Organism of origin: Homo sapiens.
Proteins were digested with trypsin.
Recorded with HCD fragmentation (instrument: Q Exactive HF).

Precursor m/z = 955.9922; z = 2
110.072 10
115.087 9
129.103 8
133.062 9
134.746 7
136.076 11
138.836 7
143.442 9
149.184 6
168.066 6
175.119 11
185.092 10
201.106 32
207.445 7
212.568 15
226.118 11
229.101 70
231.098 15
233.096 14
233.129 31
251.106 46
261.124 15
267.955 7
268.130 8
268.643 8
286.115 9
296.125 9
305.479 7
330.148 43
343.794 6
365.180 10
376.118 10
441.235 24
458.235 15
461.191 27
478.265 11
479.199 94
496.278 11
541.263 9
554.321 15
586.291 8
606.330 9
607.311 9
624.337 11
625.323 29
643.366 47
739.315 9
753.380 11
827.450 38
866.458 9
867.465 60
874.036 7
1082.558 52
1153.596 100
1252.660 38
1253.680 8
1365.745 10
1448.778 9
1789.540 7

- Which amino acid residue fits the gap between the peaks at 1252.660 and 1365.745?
  The gap amounts to 113.085; the matching residue is leucine or isoleucine (L/I) at residue mass 113.084.

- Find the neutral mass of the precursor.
  The expression (m/z − 1.00728) × 2 evaluates to 1909.970 Da.

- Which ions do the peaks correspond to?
    175.119 y1
  458.235 y4
  586.291 y5
  867.465 y8
  1082.558 y10
  1153.596 y11
  1252.660 y12
  1365.745 y13
  286.115 b3
  753.380 y7-NH3
  1448.778 y14-CH4SO

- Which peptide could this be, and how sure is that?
  GNNIM[+15.9949]LVASQPALQGPER
ID confidence: 99%

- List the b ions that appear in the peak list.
  b3.

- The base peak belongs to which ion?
  m/z 1153.596 is y11: the last 11 residues (ASQPALQGPER), charge 1+.